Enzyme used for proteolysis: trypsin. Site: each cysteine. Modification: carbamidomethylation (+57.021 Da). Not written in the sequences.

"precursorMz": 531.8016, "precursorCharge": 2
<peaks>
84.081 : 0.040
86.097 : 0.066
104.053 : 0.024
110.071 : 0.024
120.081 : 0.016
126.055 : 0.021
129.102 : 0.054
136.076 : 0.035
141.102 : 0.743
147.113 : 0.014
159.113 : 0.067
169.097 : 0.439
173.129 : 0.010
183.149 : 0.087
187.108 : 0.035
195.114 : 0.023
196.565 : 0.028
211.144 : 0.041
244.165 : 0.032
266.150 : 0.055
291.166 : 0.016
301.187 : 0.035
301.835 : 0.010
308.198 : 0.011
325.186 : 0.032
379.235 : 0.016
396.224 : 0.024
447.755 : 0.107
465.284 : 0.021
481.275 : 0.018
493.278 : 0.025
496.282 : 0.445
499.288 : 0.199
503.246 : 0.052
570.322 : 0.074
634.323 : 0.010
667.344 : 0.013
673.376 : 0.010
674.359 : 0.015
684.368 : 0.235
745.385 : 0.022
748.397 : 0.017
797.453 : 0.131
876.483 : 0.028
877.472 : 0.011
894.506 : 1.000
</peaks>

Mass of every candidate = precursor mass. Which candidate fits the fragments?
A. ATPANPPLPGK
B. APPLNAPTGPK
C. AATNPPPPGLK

Answer B: APPLNAPTGPK.

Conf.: high
Fragment ions:
84.081: immonium K-NH3
86.097: immonium L/I
129.102: y1-H2O
141.102: a2
147.113: y1
169.097: b2
183.149: internal PL-CO
195.114: internal PP
211.144: internal PL
244.165: y2
266.150: b3
301.187: y3
308.198: internal PPL
325.186: internal PLN
379.235: b4
396.224: internal PLNA
447.755: y9(2+)
465.284: a5
481.275: y5-H2O
493.278: b5
496.282: y10(2+)
499.288: y5
570.322: y6
667.344: y7-NH3
684.368: y7
745.385: b8-NH3
797.453: y8
877.472: y9-NH3
894.506: y9